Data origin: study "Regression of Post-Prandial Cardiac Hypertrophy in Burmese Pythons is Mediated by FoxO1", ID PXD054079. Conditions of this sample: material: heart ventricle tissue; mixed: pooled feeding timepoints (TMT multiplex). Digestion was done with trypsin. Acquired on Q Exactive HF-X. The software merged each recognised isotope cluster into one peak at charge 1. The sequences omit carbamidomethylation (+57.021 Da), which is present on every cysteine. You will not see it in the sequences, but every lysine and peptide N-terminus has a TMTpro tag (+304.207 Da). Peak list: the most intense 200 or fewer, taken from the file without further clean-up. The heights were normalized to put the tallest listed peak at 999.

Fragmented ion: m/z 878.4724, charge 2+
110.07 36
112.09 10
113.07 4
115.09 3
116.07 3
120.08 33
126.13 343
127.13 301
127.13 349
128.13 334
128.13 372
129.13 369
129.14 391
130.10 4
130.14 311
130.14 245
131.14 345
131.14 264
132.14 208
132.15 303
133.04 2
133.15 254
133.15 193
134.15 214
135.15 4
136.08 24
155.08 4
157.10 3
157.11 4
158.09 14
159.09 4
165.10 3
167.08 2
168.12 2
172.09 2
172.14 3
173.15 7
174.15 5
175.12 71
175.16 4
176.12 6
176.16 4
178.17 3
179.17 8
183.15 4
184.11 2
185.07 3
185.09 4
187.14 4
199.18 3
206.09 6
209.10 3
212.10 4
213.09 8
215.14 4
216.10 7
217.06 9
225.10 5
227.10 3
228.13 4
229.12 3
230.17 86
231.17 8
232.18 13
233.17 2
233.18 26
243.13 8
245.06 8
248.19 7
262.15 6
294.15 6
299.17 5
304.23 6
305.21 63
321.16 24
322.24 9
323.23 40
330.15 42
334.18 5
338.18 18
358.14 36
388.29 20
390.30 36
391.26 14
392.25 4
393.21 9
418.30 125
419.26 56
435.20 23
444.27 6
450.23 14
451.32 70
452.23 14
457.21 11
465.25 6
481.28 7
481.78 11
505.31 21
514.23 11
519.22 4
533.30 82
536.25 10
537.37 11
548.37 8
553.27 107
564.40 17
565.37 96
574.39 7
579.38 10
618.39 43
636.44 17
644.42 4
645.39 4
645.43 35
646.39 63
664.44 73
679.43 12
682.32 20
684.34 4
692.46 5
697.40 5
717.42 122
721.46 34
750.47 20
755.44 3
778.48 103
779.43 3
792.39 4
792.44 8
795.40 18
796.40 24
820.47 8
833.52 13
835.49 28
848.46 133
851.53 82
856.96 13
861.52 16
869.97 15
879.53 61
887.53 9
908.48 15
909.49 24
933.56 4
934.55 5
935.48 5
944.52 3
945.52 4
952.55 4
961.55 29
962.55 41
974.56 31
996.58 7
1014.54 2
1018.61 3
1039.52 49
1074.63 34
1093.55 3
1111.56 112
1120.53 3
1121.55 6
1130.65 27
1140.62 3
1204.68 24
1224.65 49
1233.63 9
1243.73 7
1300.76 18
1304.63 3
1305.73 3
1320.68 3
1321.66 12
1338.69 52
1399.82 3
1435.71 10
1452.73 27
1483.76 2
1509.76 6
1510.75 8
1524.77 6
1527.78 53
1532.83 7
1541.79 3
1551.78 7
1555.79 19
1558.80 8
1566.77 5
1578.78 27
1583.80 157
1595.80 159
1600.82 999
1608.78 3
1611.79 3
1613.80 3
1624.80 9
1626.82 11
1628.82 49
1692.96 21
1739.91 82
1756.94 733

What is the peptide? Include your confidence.
NNIAMILETNYR - near certain, 99%

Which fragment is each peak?
imm(R-NH3) at 112.09, tag reporter at 126.13, tag reporter at 127.13, tag reporter at 127.13, tag reporter at 128.13, tag reporter at 128.13, tag reporter at 129.13, tag reporter at 129.14, tag reporter at 130.14, tag reporter at 130.14, tag reporter at 131.14, tag reporter at 131.14, tag reporter at 132.14, tag reporter at 132.15, tag reporter at 133.15, tag reporter at 133.15, tag reporter at 134.15, tag reporter at 135.15, imm(Y) at 136.08, y1-H2O at 157.11, y1-NH3 at 158.09, y1 at 175.12, y1 M+1 at 176.12, NIA internal at 299.17, intact tag at 305.21, y2-NH3 at 321.16, y2 at 338.18, a1 at 391.26, b1 at 419.26, y3-NH3 at 435.20, y3 at 452.23, a2 at 505.31, b2 at 533.30, y4-NH3 at 536.25, y4 at 553.27, a3 at 618.39, b3 at 646.39, y5 at 682.32, b4 at 717.42, y6 at 795.40, a5 at 820.47, b5 at 848.46, y7 at 908.48, a6 at 933.56, a6 M+1 at 934.55, b6-NH3 at 944.52, b6-NH3 M+1 at 945.52, b6 at 961.55, y8 at 1039.52, b7 at 1074.63

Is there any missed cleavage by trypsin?
Missed sites: 0.

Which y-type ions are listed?
y1, y2, y3, y4, y5, y6, y7 and y8.

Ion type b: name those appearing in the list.
b1, b2, b3, b4, b5, b6 and b7.

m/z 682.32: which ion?
Peak m/z 682.32 -> y5: the last 5 residues (ETNYR), charge 1+.